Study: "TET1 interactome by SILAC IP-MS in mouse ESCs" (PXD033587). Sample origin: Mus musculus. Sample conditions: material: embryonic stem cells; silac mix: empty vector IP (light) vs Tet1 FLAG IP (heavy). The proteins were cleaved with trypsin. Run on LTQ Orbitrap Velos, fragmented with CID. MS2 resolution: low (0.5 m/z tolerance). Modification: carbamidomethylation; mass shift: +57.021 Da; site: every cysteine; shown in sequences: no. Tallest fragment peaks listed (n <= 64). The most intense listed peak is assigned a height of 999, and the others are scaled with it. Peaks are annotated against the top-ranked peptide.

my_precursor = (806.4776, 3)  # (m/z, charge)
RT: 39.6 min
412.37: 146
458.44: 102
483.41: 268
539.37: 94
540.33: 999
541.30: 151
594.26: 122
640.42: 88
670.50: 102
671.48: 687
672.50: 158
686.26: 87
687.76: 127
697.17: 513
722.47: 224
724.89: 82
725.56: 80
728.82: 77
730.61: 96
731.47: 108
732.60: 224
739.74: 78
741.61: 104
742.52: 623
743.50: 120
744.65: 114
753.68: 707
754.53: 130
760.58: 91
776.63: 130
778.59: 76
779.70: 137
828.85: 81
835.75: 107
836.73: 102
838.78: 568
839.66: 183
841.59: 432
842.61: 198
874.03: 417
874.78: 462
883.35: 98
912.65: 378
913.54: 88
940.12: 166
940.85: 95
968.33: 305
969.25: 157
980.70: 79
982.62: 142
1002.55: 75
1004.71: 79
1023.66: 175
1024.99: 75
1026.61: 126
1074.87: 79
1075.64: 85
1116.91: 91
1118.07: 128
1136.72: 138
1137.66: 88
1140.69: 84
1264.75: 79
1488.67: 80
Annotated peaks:
412.37 y3 +NIR(+10)
483.41 y4 +A
540.33 y5 +G
671.48 y6 +M
742.52 y7 +A
841.59 y8 +V
912.65 y9 +A
982.62 y18++
1023.66 b9
697.17 b12++ +LQQ
753.68 b13++ +L
838.78 b15++ +AV
874.03 b16++ +A
968.33 b18++ +MG
778.59 b7-H2O
1136.72 b10 or y11-NH3
541.30 y5 iso1
672.50 y6 iso1
743.50 y7 iso1
842.61 y8 iso1
913.54 y9 iso1
Sequence: ILVQQTLNILQQLAVAMGANIR(+10)
Estimated confidence: 0.99
Chemical formula: C100[13C]6H187N27[15N]4O30S
Calculated monoisotopic mass: 2416.3864 Da
Matched intensity: 59%
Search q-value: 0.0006
Protein match: Cytoskeleton-associated protein 5 (Ckap5, A2AGT5)
Precursor neutral mass: 2416.411 Da
Order taken from the database: I1-Q4, Q5-I9, L10-Q12, N20-R22